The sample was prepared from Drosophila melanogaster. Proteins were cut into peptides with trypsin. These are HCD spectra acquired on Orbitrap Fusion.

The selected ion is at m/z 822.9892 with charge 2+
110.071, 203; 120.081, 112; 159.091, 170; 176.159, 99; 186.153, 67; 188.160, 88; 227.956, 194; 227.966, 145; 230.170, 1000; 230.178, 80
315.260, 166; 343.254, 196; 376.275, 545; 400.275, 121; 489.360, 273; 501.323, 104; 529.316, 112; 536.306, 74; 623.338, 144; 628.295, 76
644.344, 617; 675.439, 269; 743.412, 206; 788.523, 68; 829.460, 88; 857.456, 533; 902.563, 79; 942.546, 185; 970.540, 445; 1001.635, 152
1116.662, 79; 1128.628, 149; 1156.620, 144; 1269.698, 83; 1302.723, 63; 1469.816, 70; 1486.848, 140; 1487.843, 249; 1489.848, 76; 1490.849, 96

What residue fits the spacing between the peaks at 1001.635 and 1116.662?
A residue mass of 115.027, that of aspartate (D), matches the observed gap of 115.027.

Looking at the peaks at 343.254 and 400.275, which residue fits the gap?
For a gap of 57.021, the match is glycine (G), with residue mass 57.021.

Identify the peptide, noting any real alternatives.
(+229.16)-LGEDVNLWIK(+229.16)
Probability correct: 99%
Not ruled out: nothing close

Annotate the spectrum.
W immonium (159.091) | tag ion (230.170) | a1 (315.260) | b1 (343.254) | y1 (376.275) | b2 (400.275) | y2 (489.360) | y6^2+ (501.323) | b3 (529.316) | b4 (644.344) | y3 (675.439) | b5 (743.412) | y4 (788.523) | a6 (829.460) | b6 (857.456) | y5 (902.563) | a7 (942.546) | b7 (970.540) | y6 (1001.635) | y7 (1116.662) | a8 (1128.628) | b8 (1156.620) | b9 (1269.698) | y9 (1302.723)

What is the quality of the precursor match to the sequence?
The calculated m/z is 822.9899, so the error is -0.8 ppm.

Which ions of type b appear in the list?
b1, b2, b3, b4, b5, b6, b7, b8 and b9.

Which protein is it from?
Dynein heavy chain, cytoplasmic (Dhc64C, P37276), residues 1062 to 1071.

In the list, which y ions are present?
y1, y2, y3, y4, y5, y6, y7 and y9.